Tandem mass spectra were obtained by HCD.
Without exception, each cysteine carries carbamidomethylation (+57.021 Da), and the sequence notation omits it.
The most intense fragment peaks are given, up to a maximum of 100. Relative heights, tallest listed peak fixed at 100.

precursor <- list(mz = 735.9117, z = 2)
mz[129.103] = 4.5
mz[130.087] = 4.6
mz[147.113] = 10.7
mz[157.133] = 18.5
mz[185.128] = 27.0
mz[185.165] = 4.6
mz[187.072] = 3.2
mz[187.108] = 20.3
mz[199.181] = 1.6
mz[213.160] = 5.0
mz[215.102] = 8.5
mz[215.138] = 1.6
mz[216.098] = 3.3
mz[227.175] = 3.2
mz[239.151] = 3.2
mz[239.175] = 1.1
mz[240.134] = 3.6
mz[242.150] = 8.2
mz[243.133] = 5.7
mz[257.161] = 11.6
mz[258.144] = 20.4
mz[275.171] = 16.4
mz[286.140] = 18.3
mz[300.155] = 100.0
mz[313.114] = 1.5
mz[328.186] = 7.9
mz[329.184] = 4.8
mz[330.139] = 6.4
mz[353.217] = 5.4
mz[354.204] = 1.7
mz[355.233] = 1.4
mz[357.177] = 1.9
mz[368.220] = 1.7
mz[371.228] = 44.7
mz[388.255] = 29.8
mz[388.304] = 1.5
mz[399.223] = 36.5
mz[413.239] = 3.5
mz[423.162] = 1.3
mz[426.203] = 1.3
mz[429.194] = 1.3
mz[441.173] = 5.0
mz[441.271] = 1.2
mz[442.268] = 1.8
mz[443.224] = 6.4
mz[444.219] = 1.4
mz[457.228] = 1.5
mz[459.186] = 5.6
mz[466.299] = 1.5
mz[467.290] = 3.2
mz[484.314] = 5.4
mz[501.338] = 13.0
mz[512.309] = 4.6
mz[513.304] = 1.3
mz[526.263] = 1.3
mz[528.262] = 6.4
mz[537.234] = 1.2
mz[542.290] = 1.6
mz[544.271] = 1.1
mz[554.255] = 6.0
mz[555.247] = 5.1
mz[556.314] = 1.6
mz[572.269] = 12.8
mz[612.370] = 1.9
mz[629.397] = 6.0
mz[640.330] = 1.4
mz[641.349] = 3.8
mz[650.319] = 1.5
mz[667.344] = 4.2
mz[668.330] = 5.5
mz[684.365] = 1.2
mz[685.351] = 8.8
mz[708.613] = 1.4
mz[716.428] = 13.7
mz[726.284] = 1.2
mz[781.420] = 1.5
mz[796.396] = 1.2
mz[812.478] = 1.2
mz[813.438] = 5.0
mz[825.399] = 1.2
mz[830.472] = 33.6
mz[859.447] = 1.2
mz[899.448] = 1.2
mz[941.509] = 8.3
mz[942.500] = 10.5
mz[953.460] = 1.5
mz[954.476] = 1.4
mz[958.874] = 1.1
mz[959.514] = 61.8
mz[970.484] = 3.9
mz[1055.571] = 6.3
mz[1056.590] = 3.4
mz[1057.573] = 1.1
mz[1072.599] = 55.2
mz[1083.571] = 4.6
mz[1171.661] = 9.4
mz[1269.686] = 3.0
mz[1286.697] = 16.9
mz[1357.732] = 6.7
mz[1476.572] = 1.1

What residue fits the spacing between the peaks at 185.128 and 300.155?
The interval measures 115.027 and matches aspartate (D), residue mass 115.027.

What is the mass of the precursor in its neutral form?
1469.809 Da = 2 × (m/z − 1.00728).

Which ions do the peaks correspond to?
y1 +K = 147.113, y2 +Q = 275.171, y3 +I = 388.255, y4 +I = 501.338, y5 +Q = 629.397, y6 +S = 716.428, y7 +N = 830.472, y8 +E = 959.514, y9 +I = 1072.599, y10 +V = 1171.661, y11 +D = 1286.697, y12 +A = 1357.732, b2 +IA = 185.128, b3 +D = 300.155, b4 +V = 399.223, b5 +I = 512.309, b6 +E = 641.349, b9 +NSQ = 970.484, b10 +I = 1083.571, y1-H2O = 129.103, y1-NH3 = 130.087, y2-H2O = 257.161, y2-NH3 = 258.144, y3-NH3 = 371.228, y4-NH3 = 484.314, y5-NH3 = 612.370, y7-NH3 = 813.438, y8-H2O = 941.509, y9-NH3 = 1055.571, b8-NH3 = 825.399, b9-NH3 = 953.460, a2 = 157.133, internal VI-CO = 185.165, internal AD = 187.072, internal DV-CO = 187.108, internal II-CO = 199.181, internal VI = 213.160, internal DV = 215.102, internal IE-CO = 215.138, internal SQ = 216.098, internal II = 227.175, internal QI = 242.150, internal IE = 243.133, internal ADV = 286.140, internal DVI = 328.186, internal SQI = 329.184, internal NSQ = 330.139, internal QII = 355.233, internal IEN = 357.177, internal SQII = 442.268, internal NSQI = 443.224, internal DVIE = 457.228, internal ENSQ = 459.186

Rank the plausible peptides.
IADVIENSQIIQK (confidence 99%)

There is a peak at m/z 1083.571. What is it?
The ion observed at m/z 1083.571 is b10. It represents the first 10 residues (IADVIENSQI), charge 1+.

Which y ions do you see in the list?
y1, y2, y3, y4, y5, y6, y7, y8, y9, y10, y11 and y12.

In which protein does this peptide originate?
Exosome complex component RRP43 (EXOSC8, Q96B26), residues 109 to 121.

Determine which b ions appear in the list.
b2, b3, b4, b5, b6, b9 and b10.